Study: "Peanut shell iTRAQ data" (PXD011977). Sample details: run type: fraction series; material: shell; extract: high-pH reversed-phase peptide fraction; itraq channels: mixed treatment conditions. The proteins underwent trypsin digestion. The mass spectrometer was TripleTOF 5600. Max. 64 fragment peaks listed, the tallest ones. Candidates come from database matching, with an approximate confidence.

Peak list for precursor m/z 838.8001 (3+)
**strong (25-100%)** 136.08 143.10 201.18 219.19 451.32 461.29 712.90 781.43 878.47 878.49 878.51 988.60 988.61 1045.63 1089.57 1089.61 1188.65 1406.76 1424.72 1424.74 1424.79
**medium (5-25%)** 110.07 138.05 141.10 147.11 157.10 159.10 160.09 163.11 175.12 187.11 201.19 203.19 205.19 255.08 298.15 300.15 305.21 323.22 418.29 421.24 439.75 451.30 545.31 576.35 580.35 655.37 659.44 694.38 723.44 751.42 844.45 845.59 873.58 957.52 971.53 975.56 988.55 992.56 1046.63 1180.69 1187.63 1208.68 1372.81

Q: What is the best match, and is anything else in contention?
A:
1) (itraq8)-RVVTIDGYTDVLPSNEK(itraq8) - very high

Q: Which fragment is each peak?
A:
m/z 712.90: b10++
m/z 136.08: immonium Y
m/z 988.61: b6+
m/z 878.49: y5+
m/z 451.32: y1+
m/z 1045.63: b7+
m/z 781.43: y4+
m/z 1424.79: b10+
m/z 1406.76: b10-H2O+
m/z 1188.65: y8-NH3+
m/z 305.21: cleaved tag
m/z 655.37: b9++
m/z 1046.63: b7+ isotope
m/z 873.58: b5+
m/z 1208.68: b8+
m/z 659.44: b3+
m/z 845.59: a5+
m/z 580.35: y2+
m/z 439.75: y5++

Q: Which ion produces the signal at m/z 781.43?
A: m/z 781.43 represents y4+, namely the last 4 residues (SNEK), charge 1+.

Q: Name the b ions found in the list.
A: b3, b5, b6, b7, b8, b9 and b10.

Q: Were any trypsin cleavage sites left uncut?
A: Yes, 1; the enzyme did not cut after R1.

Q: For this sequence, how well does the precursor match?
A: Calculation gives m/z 838.8056, hence an error of -6.6 ppm.